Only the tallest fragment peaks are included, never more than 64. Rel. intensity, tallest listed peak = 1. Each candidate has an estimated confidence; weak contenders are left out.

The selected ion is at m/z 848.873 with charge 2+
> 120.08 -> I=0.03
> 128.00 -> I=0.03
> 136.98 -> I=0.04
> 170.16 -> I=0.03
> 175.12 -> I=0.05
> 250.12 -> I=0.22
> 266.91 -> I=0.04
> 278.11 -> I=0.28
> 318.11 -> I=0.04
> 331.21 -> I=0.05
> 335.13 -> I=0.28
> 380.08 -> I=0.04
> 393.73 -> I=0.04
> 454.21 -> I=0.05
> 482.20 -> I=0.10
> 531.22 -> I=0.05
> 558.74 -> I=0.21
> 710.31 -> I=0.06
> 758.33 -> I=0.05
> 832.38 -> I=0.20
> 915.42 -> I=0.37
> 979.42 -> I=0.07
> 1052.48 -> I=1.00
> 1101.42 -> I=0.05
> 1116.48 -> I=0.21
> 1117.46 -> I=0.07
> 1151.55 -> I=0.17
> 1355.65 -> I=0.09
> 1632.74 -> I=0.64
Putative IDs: {"NYGFVHM[Oxidation]ENEEVGR": 0.99}
PTMs: oxidation on M7 | Elemental formula: C72H105N21O25S | Bond coverage: 8 of 13 | Protein: RNA-binding protein lark isoform X1 (LOC113503671, A0A7E5WLF9) | Species: Trichoplusia ni | Precursor neutral mass: 1695.731 Da
Matched peaks:
1052.48 → y9-CH4SO
915.42 → y8-CH4SO
335.13 → b3
278.11 → b2
250.12 → a2
1116.48 → y9
558.74 → y9^2
832.38 → y7
482.20 → b4
979.42 → y8
710.31 → y12^2
454.21 → a4
331.21 → y3
175.12 → y1
318.11 → b3-NH3
120.08 → F immonium

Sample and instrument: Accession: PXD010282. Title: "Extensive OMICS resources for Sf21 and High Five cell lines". The study's record names Spodoptera frugiperda and Trichoplusia ni. Conditions of this sample: strain: High Five; material: cells; extract: tryptic peptides, high pH reversed-phase prefractionated; method: MaxQuant Andromeda peak list, HCD FTMS. Protease used: trypsin. The peak lists were processed by MaxQuant, which moves fragments of known charge to their 1+ m/z.